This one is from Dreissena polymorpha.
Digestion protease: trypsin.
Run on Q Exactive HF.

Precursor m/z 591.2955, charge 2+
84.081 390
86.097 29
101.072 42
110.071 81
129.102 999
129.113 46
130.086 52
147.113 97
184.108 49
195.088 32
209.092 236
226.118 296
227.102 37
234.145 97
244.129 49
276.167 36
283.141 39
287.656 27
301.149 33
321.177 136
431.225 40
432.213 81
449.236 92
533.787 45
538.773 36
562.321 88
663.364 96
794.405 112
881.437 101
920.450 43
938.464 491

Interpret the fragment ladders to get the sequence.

Neutral mass 1180.576 Da (precursor m/z 591.2955, 2+).

y series | from C-terminus | start H2O + H+ (19.018):
y1 147.113: +128.095 = K
y2 234.145: +87.032 = S
y3 321.177: +87.032 = S
y4 449.236: +128.059 = Q
y5 562.321: +113.085 = L/I
y6 663.364: +101.043 = T
y7 794.405: +131.041 = M
y8 881.437: +87.032 = S
y9 938.464: +57.027 = G
The last y ion falls 243.12 short of MH+, which corresponds to a gap consistent with D + K, or G + W, or R + S

b ladder as read from the N-terminus, with a proton (1.007) as the base:
b2 244.129: +243.122 = a gap consistent with D + K, or R + S
b3 301.149: +57.020 = G

Combined: {243.122}GSMTLQSSK. These steps give only the mass of each gap. I and L are not distinguished.

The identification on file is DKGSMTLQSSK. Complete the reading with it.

DK accounts for the 243.122 gap (calc. 243.122).
Calculated mass 1180.576 Da; observed 1180.576 Da.

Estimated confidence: 99%
Identified fragments:
  84.081 Imm-K-NH3
  86.097 Imm-L/I
  101.072 Imm-Q
  129.102 y1-H2O
  130.086 y1-NH3
  147.113 y1
  226.118 b2-H2O
  227.102 b2-NH3
  234.145 y2
  244.129 b2
  283.141 b3-H2O
  301.149 b3
  321.177 y3
  431.225 y4-H2O
  432.213 y4-NH3
  449.236 y4
  533.787 y10^2
  562.321 y5
  663.364 y6
  794.405 y7
  881.437 y8
  920.450 y9-H2O
  938.464 y9